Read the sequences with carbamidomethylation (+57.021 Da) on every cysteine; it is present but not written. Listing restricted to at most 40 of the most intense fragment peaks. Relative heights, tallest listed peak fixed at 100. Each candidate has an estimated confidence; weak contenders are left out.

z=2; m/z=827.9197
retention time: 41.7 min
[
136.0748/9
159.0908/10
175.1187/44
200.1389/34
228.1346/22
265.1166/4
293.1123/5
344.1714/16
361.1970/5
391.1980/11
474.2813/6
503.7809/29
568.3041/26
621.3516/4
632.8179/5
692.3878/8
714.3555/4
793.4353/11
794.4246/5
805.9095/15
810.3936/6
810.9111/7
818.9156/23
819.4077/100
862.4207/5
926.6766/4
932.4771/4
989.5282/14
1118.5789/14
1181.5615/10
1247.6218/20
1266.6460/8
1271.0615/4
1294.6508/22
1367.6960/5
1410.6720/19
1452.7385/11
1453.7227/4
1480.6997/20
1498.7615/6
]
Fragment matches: immonium Y (136.0748) | immonium W (159.0908) | y(1) (175.1187) | a(2) (200.1389) | b(2) (228.1346) | YE-CO internal (265.1166) | YE internal (293.1123) | y(2)-NH3 (344.1714) | y(2) (361.1970) | b(3) (391.1980) | y(3) (474.2813) | y(8)²⁺ (503.7809) | y(9)²⁺ (568.3041) | y(4) (621.3516) | y(10)²⁺ (632.8179) | y(5) (692.3878) | y(11)²⁺ (714.3555) | y(6) (793.4353) | p-H2O²⁺ (818.9156) | p-NH3²⁺ (819.4077) | y(8)-NH3 (989.5282) | y(9)-NH3 (1118.5789) | b(10) (1181.5615) | y(10)-NH3 (1247.6218) | a(11) (1266.6460) | b(11) (1294.6508) | y(11)-NH3 (1410.6720)
Potential peptides:
1. NLYEEGRTAFLWR | almost certain
Formula: C76H111N21O21
Precursor mass error: -0.9 ppm
Share of listed intensity explained: 84%
Measured neutral mass: 1653.825 Da
Order not fixed by the main ion series: N1-L2, G6-R7

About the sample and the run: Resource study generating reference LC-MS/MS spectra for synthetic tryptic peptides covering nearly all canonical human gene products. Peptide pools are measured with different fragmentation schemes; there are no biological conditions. Sample details: run type: standard. The fragmentation method was HCD. Origin: chemical peptide synthesis.